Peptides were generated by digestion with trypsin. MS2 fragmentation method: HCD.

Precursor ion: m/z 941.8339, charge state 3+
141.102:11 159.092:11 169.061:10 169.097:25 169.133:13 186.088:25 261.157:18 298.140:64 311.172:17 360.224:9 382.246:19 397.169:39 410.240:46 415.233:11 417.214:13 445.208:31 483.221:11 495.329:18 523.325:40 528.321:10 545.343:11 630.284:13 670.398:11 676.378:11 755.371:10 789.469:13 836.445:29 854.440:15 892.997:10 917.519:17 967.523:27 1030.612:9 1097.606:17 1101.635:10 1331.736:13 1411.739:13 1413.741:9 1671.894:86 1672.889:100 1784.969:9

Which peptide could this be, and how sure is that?
GQPAEFPVGGVIPGWTEALQLMK(+57.02)VGGK (90%)

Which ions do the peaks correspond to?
{"y15 M+1": 1672.889, "y15": 1671.894, "internal PAE": 298.140, "internal PVGGV": 410.240, "internal PVGGVI": 523.325, "internal PAEF": 445.208, "y15 2+": 836.445, "b2": 186.088, "y3": 261.157, "y8": 917.519, "y21 2+": 1097.606, "internal PVGG": 311.172, "y7": 789.469, "y12": 1331.736, "b6": 630.284, "b5": 483.221, "imm(W)": 159.092, "y5": 545.343, "y6": 676.378, "y5-NH3": 528.321, "y10": 1101.635, "b2-NH3": 169.061, "y16 2+": 892.997, "y9": 1030.612, "y4": 360.224, "y16": 1784.969}

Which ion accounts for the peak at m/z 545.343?
m/z 545.343 is assigned as y5, that is, the last 5 residues (KVGGK), charge 1+.

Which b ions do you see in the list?
b2, b5 and b6.

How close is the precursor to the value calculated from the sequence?
Theoretical m/z = 941.8336, thus error = +0.3 ppm.

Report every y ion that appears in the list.
y3, y4, y5, y6, y7, y8, y9, y10, y12, y15, y16 and y21.